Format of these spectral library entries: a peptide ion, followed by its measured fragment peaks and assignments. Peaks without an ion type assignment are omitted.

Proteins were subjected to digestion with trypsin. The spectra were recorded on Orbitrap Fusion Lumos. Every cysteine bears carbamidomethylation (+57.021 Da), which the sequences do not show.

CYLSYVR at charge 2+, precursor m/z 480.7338
133.043 154 a1
136.076 102 immonium Y
158.092 20 y1-NH3
175.119 142 y1
201.123 12 internal-LS
235.143 13 internal-YV-CO
257.160 53 y2-NH3
263.138 14 internal-YV
274.187 44 y2
296.106 870 a2
306.089 19 b2-H2O
324.101 157 b2
346.176 40 internal-YLS-H2O
350.170 14 internal-SYV
364.187 26 internal-YLS
420.222 33 y3-NH3
437.183 44 b3
437.250 97 y3
506.274 11 y4-H2O
507.256 31 y4-NH3
524.282 593 y4
619.358 43 y5-H2O
620.342 33 y5-NH3
637.366 999 y5
800.429 233 y6
Est. probability: 99%

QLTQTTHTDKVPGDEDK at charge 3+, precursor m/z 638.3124
101.071 36 a1
110.071 42 immonium H
129.102 102 y1-H2O
130.086 38 y1-NH3
147.113 62 y1
197.128 135 internal-VP
214.155 158 a2
224.139 58 b2-H2O
225.122 29 b2-NH3
230.113 60 internal-TQ
242.149 34 b2
262.139 100 y2
270.108 47 internal-PGD
325.186 36 b3-H2O
326.169 52 b3-NH3
343.197 26 b3
373.171 61 y3-H2O
391.181 59 y3
399.150 74 internal-PGDE
514.177 156 internal-PGDED
568.788 60 b10-H2O²⁺
569.280 31 b10-NH3²⁺
618.321 51 b11-H2O²⁺
642.271 80 y6-H2O
660.283 999 y6
759.349 87 y7
887.447 46 y8
1002.472 45 y9
1008.473 47 b9-H2O
1009.461 37 b9-NH3
1103.519 100 y10
1222.569 40 y11-H2O
1236.626 73 b11-NH3
1240.578 104 y11
1341.624 56 y12
1424.654 34 y13-H2O
1442.674 130 y13
1553.708 113 y14-NH3
1570.725 36 y14
1653.765 67 y15-H2O
1671.780 247 y15
1748.814 31 b16-H2O
Est. probability: 99%

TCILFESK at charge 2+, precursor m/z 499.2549
120.080 68 immonium F
129.102 129 y1-H2O
130.086 69 y1-NH3
133.043 52 immonium C(cam)
147.113 142 y1
199.180 64 internal-IL-CO
216.134 108 y2-H2O
227.175 140 internal-IL
233.164 78 internal-LF-CO
234.090 228 a2
234.145 622 y2
244.075 39 b2-H2O
246.127 245 internal-CI-CO
249.123 39 internal-FE-CO
261.160 110 internal-LF
262.085 831 b2
274.122 120 internal-CI
277.118 121 internal-FE
345.177 285 y3-H2O
363.187 241 y3
364.149 71 internal-FES
374.243 95 internal-ILF
375.170 166 b3
387.205 70 internal-CIL
390.202 93 internal-LFE
477.232 50 internal-LFES
488.251 28 b4
492.243 39 y4-H2O
503.285 52 internal-ILFE
510.255 636 y4
605.331 52 y5-H2O
623.339 923 y5
718.414 43 y6-H2O
736.423 999 y6
878.444 39 y7-H2O
879.420 17 y7-NH3
896.455 243 y7
Est. probability: 99%

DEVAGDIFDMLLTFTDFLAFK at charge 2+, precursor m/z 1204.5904
104.052 74 immonium M
120.081 125 immonium F
129.102 92 y1-H2O
217.082 184 a2
229.116 101 internal-EV
244.093 140 internal-AGD
245.076 999 b2
294.176 114 y2
343.159 176 internal-VAGD
344.146 325 b3
365.217 170 y3
415.181 135 b4
587.228 143 b6
625.369 269 y5
841.435 172 y7
988.506 176 y8
1089.565 129 y9
1202.633 193 y10
Est. probability: 99%